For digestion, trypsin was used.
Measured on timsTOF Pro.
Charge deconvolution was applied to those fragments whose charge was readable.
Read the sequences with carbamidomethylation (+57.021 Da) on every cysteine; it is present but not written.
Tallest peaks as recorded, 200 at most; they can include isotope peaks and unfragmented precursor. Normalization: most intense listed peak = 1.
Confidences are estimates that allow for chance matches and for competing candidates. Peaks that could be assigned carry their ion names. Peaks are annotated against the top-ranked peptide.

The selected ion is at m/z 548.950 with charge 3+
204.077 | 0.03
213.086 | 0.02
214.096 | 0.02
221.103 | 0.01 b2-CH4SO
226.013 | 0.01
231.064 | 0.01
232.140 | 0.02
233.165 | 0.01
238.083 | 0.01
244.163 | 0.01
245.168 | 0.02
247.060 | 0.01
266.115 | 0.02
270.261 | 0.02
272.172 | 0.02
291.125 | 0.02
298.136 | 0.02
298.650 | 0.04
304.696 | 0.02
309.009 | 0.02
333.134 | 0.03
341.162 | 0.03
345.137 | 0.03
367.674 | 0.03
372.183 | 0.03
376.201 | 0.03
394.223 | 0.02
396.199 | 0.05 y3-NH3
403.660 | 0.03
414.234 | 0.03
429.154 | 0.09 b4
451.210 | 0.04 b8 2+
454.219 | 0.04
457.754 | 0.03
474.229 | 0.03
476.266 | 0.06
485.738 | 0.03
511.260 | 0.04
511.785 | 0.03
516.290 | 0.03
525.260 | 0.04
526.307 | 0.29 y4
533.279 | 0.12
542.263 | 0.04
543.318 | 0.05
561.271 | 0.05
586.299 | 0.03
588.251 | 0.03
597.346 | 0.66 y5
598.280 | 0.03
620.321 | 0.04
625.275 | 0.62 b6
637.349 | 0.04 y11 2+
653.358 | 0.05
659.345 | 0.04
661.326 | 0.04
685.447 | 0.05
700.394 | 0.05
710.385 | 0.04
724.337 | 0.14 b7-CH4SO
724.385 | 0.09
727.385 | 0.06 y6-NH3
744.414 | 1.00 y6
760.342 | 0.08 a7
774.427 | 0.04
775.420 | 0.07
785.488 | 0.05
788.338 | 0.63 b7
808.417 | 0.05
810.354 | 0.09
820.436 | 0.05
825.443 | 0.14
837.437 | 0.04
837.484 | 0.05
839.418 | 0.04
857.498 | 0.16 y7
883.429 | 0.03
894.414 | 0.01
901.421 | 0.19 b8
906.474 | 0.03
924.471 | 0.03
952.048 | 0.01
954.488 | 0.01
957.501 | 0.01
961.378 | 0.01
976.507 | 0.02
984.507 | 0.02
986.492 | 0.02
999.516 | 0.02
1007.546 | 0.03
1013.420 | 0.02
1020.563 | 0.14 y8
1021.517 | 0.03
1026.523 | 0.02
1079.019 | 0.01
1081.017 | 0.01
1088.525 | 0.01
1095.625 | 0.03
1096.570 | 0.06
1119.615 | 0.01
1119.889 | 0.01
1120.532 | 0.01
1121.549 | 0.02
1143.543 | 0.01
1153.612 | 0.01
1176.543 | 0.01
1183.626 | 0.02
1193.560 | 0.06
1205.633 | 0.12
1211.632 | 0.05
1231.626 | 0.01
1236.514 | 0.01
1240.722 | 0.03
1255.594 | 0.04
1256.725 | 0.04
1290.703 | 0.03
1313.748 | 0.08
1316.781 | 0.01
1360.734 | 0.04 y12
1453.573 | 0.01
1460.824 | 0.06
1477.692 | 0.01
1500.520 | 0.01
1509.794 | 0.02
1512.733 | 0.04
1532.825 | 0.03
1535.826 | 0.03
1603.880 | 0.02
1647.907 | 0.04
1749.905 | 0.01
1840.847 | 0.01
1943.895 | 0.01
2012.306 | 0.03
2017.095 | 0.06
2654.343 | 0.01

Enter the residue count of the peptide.
14 residues long.

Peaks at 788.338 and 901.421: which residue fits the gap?
Measured gap 113.083 versus residue mass 113.084: a match to leucine or isoleucine (L/I).

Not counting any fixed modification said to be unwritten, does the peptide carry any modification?
Yes (oxidation on M2).

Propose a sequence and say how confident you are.
HM[+15.9949]SGPVYIFAITHR
Posterior probability: 99%
Other candidates: none close

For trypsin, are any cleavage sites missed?
No.

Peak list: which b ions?
b4, b6, b7 and b8.

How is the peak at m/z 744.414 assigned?
The peak at m/z 744.414 belongs to y6, i.e. the last 6 residues (FAITHR), charge 1+.

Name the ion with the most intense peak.
m/z 744.414 is y6: the last 6 residues (FAITHR), charge 1+.